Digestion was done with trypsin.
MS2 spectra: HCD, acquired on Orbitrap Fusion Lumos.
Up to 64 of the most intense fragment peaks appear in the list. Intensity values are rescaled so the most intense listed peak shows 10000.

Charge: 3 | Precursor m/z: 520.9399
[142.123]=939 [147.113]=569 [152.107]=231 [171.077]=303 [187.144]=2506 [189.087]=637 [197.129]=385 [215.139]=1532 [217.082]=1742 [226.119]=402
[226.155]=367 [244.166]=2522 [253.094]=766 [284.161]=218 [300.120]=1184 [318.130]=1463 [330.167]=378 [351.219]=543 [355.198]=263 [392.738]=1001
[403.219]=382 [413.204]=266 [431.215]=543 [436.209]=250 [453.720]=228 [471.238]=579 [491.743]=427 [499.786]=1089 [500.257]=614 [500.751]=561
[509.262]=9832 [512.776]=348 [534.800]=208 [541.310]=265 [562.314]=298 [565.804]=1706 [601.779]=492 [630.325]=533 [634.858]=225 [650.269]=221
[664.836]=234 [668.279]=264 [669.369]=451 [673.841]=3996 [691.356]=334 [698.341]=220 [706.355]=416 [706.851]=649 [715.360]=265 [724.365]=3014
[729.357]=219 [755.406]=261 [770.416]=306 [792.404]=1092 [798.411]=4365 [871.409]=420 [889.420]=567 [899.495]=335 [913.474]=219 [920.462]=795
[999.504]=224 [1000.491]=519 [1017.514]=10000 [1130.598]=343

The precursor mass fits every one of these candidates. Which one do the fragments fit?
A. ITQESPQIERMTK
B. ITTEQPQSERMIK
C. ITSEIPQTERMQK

C
b and y ions that find a matching peak: 4 for A, 5 for B and 15 for C.

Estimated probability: 99%
Assignments: 147.113 -> y1 | 171.077 -> TS-H2O internal | 187.144 -> a2 | 189.087 -> TS internal | 197.129 -> b2-H2O | 215.139 -> b2 | 217.082 -> SE internal | 226.119 -> PQ internal | 284.161 -> b3-H2O | 300.120 -> TSE-H2O internal | 318.130 -> TSE internal | 330.167 -> SEI internal | 403.219 -> a4 | 413.204 -> b4-H2O | 431.215 -> b4 | 500.257 -> y8-H2O(2+) | 500.751 -> y8-NH3(2+) | 509.262 -> y8(2+) | 562.314 -> y4 | 565.804 -> y9(2+) | 630.325 -> y10(2+) | 664.836 -> y11-H2O(2+) | 673.841 -> y11(2+) | 691.356 -> y5 | 715.360 -> y12-H2O(2+) | 724.365 -> y12(2+) | 792.404 -> y6 | 920.462 -> y7 | 999.504 -> b9 | 1000.491 -> y8-NH3 | 1017.514 -> y8 | 1130.598 -> y9